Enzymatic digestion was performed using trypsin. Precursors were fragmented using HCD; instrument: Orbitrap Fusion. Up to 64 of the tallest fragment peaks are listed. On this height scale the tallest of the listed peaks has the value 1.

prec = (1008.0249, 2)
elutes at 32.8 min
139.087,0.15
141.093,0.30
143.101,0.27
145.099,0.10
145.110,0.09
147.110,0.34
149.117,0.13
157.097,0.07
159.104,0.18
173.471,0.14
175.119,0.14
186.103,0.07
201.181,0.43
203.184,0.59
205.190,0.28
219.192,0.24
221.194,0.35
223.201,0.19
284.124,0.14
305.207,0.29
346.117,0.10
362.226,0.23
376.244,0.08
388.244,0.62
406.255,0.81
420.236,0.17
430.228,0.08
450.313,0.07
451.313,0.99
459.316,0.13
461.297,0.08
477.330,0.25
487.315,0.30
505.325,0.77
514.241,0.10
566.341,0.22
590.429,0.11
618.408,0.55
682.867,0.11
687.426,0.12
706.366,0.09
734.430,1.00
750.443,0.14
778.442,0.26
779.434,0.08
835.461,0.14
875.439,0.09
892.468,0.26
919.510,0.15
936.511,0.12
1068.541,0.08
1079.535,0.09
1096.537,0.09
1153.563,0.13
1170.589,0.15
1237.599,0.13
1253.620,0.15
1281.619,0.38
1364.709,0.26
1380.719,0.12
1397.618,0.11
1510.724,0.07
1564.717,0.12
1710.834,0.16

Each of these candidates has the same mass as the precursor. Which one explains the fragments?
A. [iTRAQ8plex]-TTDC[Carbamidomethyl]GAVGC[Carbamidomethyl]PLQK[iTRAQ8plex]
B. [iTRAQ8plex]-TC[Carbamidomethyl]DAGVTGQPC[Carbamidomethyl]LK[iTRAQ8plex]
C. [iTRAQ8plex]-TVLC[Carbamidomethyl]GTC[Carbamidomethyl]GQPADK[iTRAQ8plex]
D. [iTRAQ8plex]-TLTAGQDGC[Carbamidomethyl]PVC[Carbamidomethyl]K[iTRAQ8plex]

[iTRAQ8plex]-TVLC[Carbamidomethyl]GTC[Carbamidomethyl]GQPADK[iTRAQ8plex], choice C.

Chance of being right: 0.99
Explained peaks: {"734.430": "y4", "451.313": "y1", "406.255": "b1", "505.325": "b2", "618.408": "b3", "1281.619": "b9", "487.315": "b2-18", "778.442": "b4", "477.330": "a2", "566.341": "y2", "1253.620": "a9", "919.510": "y6", "750.443": "a4", "835.461": "b5", "284.124": "PAD internal", "1153.563": "b8", "1237.599": "y9", "1564.717": "b12", "936.511": "b6", "1397.618": "y10", "346.117": "C[Carbamidomethyl]GQ internal", "1096.537": "b7", "1079.535": "y7", "1068.541": "a7", "1510.724": "y11"}